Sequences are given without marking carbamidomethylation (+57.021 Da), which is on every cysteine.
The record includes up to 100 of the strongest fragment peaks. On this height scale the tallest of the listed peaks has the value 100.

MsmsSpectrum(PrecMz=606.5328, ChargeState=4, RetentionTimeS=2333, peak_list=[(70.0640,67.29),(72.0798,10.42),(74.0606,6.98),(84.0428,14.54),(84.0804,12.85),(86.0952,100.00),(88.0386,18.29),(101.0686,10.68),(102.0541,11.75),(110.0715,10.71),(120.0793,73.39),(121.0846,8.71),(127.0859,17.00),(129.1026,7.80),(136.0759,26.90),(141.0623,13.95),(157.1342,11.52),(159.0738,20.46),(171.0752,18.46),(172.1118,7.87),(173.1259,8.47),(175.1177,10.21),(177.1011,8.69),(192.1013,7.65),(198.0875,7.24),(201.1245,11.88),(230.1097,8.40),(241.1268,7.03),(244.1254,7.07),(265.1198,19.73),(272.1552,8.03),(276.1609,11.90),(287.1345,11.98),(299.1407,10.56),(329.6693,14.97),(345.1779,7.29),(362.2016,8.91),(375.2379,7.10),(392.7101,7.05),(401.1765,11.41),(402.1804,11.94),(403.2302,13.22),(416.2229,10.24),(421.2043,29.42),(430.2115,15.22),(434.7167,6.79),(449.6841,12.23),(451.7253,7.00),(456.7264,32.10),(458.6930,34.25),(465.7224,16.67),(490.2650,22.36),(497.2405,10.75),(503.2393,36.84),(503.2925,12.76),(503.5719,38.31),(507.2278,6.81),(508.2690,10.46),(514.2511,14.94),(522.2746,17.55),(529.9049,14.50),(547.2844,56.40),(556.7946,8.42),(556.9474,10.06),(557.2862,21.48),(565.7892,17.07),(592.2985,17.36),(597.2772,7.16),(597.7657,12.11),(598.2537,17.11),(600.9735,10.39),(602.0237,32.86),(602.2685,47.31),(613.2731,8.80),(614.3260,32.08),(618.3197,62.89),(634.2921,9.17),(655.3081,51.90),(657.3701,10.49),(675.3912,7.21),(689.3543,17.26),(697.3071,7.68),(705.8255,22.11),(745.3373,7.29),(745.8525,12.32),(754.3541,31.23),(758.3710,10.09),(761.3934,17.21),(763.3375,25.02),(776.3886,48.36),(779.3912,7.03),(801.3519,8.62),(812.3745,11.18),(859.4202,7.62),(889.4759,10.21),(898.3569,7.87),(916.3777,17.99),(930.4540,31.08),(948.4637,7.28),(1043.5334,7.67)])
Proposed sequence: FGAHTTADDPTVYRDDEEVER, 0.90
Chemical formula: C102H151N29O40 | Mass error: +14.3 ppm | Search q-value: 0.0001 | Protein: 2-oxo acid dehydrogenase (pdhA1, I3R8Q6) | Location: 260-280 | Precursor neutral mass: 2422.102 Da
Peaks accounted for: 120.0793 imm F, 70.0640 imm P, 655.3081 y_10(2+), 602.2685 prec-17(4+), 503.5719 y_12(3+)+i, 503.2393 y_12(3+), 458.6930 b_9(2+), 602.0237 prec-18(4+), 754.3541 y_12(2+), 136.0759 imm Y, 705.8255 y_11(2+), 88.0386 imm D, 916.3777 b_9, 403.2302 y_3, 745.8525 y_12-17(2+), 449.6841 b_9-18(2+), 287.1345 y_2-17, 102.0541 imm E, 401.1765 b_8(2+), 110.0715 imm H, 299.1407 b_6-18(2+), 72.0798 imm V, 175.1177 y_1, 121.0846 imm F+i, 177.1011 a_2, 801.3519 b_8, 898.3569 b_9-18, 697.3071 y_11-17(2+), 745.3373 y_12-18(2+), 597.2772 b_6-18, 74.0606 imm T, 507.2278 b_10(2+)
Likely interfering peptide: DKLDSAQTAISAAGGANTK (3+, m/z 606.98): 362.2016 y_3, 490.2650 y_5, 547.2844 y_6, 618.3197 y_7, 689.3543 y_8, 758.3710 b_7, 776.3886 y_9, 859.4202 b_8, 889.4759 y_10, 930.4540 b_9, 1043.5334 b_10

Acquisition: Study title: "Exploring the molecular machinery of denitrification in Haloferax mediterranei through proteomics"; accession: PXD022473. Organism of origin: Haloferax mediterranei ATCC 33500. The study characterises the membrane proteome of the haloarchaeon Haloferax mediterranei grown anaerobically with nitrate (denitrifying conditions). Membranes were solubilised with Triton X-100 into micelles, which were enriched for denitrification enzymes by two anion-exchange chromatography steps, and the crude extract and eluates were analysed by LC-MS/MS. Experimental condition: strain: R-4 (ATCC 33500); material: membrane fraction (detergent micelles); genotype: wild type; treatment: anaerobic with 50 mM nitrate (denitrifying); time: 6 days anaerobic incubation; medium: 20% salt water with 0.5% yeast extract; extract: Triton X-100 solubilised membrane proteins; method: reversed-phase peptide LC, positive ESI QTOF, Auto MS/MS. The proteins had been digested by trypsin. For these spectra the fragmentation method was CID.